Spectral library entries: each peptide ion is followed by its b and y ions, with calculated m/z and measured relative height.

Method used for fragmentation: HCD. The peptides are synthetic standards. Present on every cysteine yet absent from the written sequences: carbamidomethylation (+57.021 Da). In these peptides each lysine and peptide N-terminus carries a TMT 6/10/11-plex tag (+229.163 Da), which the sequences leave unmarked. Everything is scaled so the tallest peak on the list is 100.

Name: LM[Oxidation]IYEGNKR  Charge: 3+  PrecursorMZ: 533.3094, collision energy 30
175.119	21	y1
266.692	3	y2^2+
323.714	1	y3^2+
343.254	12	b1
352.224	100	y4^2+
416.746	3	y5^2+
490.290	13	b2
554.819	8	y7^2+
603.374	18	b3
628.337	8	y8^2+
703.441	5	y4
712.405	15	b8^2+
766.437	6	b4
832.484	8	y5
895.480	17	b5
952.501	2	b6
995.547	1	y6

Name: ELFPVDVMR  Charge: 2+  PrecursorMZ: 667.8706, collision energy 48
175.119	80	y1
306.159	12	y2
359.213	100	b1
405.228	67	y3
472.297	69	b2
520.255	5	y4
619.365	61	b3
716.376	11	y6
815.486	1	b5
863.444	4	y7
930.513	10	b6
976.528	4	y8

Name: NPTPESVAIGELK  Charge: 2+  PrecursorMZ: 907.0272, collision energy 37
344.213	100	b1
376.276	46	y1
441.266	15	b2
489.360	29	y2
542.314	44	b3
618.402	10	y3
636.374	3	y10^2+
675.424	53	y4
735.424	3	y12^2+
768.409	9	b5
788.508	23	y5
855.441	11	b6
859.545	35	y6
954.509	11	b7
958.613	8	y7
1025.547	16	b8
1045.646	15	y8
1138.631	9	b9
1174.688	3	y9
1195.652	3	b10
1271.741	44	y10
1324.695	8	b11
1372.788	5	y11
1437.779	3	b12
1469.841	27	y12

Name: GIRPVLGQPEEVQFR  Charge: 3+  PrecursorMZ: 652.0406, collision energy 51
175.119	100	y1
278.692	9	b3^2+
287.192	72	b1
322.187	22	y2
327.218	7	b4^2+
376.753	11	b5^2+
400.276	74	b2
433.295	9	b6^2+
450.246	15	y3
461.805	33	b7^2+
525.835	67	b8^2+
549.314	31	y4
556.377	11	b3
574.361	11	b9^2+
638.882	22	b10^2+
653.430	4	b4
678.357	26	y5
703.404	4	b11^2+
752.498	4	b5
807.400	17	y6
904.452	24	y7
922.604	19	b7
1050.662	15	b8
1089.532	7	y9
1202.616	6	y10
1276.757	4	b10
1398.738	4	y12

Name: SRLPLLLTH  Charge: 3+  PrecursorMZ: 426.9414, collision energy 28
156.077	80	y1
237.155	10	b2^2+
257.124	12	y2
293.697	2	b3^2+
347.218	2	y6^2+
398.766	8	b5^2+
455.308	38	b6^2+
483.293	5	y4
511.850	67	b7^2+
562.374	100	b8^2+
596.377	2	y5
693.429	5	y6
796.524	2	b5
909.608	10	b6
1022.692	2	b7

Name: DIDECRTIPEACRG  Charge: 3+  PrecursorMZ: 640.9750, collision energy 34
232.140	4	y2
345.155	26	y6^2+
345.197	40	b1
458.281	9	b2
463.208	46	y4
509.745	18	b6^2+
530.272	4	y9^2+
560.269	13	b7^2+
573.308	93	b3
610.287	80	y10^2+
616.811	34	b8^2+
665.337	6	b9^2+
674.808	63	y11^2+
689.304	100	y6
702.351	57	b4
729.858	36	b10^2+
765.377	21	b11^2+
788.864	16	y13^2+
802.388	14	y7
845.392	9	b12^2+
862.381	9	b5
903.435	19	y8

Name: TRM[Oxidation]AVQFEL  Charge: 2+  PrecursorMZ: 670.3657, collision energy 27
132.102	2	y1
261.145	4	y2
331.218	2	b1
402.734	3	b5^2+
408.213	6	y3
466.763	21	b6^2+
487.319	2	b2
536.271	4	y4
540.297	18	b7^2+
604.818	100	b8^2+
705.392	2	b4
804.460	5	b5
932.518	6	b6
1079.587	4	b7

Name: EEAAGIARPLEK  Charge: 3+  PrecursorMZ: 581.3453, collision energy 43
358.231	7	y4^2+
359.213	44	b1
376.276	55	y1
436.282	2	y5^2+
471.800	3	y6^2+
488.255	42	b2
505.318	43	y2
514.290	18	b8^2+
556.853	3	y8^2+
559.292	38	b3
592.372	3	y9^2+
618.402	25	y3
627.890	9	y10^2+
630.330	32	b4
683.880	5	b11^2+
687.351	100	b5
692.411	7	y11^2+
715.455	72	y4
800.435	23	b6
871.472	13	b7
942.593	2	y6
1027.573	4	b8
1112.699	3	y8

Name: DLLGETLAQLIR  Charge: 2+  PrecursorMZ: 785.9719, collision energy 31
175.119	67	y1
345.197	100	b1
458.281	67	b2
571.365	100	b3
757.429	67	b5
814.515	33	y7
1000.579	100	y9
1113.663	67	y10
1226.747	67	y11

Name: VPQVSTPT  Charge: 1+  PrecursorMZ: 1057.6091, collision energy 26
217.118	4	y2
318.166	2	y3
329.239	59	b1
426.291	2	b2
504.266	2	y5
554.350	19	b3
653.418	43	b4
729.378	94	y7
740.450	34	b5
841.498	100	b6
938.551	1	b7

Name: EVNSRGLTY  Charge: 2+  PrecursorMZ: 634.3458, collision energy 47
182.081	30	y1
283.129	20	y2
359.213	100	b1
408.232	10	b5^2+
436.743	3	b6^2+
458.281	64	b2
572.324	68	b3
609.336	5	y5
659.356	34	b4
696.367	6	y6
810.410	5	y7
909.479	9	y8

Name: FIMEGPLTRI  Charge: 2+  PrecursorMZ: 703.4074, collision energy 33
132.102	1	y1
288.203	5	y2
377.239	68	b1
389.251	5	y3
490.323	43	b2
502.335	1	y4
599.388	7	y5
621.363	29	b3
637.860	58	b9^2+
656.409	100	y6
750.406	78	b4
785.452	14	y7
807.427	45	b5
904.480	2	b6
916.492	32	y8
1017.564	16	b7
1029.576	32	y9
1118.612	5	b8